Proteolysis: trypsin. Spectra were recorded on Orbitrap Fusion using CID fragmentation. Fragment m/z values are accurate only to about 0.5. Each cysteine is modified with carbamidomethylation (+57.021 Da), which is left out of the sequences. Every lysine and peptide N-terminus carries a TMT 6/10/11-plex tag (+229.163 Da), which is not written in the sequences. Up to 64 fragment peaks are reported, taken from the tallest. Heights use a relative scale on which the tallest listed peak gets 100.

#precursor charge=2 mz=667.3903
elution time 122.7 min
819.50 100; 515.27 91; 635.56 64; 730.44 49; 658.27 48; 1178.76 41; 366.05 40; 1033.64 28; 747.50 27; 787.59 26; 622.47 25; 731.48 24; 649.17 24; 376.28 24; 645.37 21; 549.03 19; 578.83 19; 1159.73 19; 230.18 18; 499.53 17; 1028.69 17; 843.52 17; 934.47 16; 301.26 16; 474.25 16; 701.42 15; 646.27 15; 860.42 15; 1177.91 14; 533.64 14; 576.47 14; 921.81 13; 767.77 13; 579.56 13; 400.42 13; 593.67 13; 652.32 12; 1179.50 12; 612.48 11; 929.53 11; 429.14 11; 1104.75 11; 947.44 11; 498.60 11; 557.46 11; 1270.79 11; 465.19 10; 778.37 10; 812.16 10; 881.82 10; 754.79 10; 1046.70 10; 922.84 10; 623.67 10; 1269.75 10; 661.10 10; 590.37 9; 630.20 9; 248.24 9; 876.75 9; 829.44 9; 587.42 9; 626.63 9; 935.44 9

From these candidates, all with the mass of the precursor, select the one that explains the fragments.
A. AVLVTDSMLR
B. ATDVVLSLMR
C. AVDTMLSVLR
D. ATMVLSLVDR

C, namely AVDTMLSVLR. b and y ions matched to peaks: 7 for A, 4 for B, 13 for C and 4 for D.

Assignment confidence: 99%
Labelled peaks: [(301.26, "b1"), (400.42, "b2"), (474.25, "y4"), (515.27, "b3"), (587.42, "y5"), (658.27, "precursor-18(2+)"), (701.42, "y6-17"), (747.50, "b5"), (819.50, "y7"), (860.42, "b6"), (929.53, "b7-18"), (934.47, "y8"), (935.44, "y8+i"), (947.44, "b7"), (1028.69, "b8-18"), (1033.64, "y9"), (1046.70, "b8"), (1159.73, "b9")]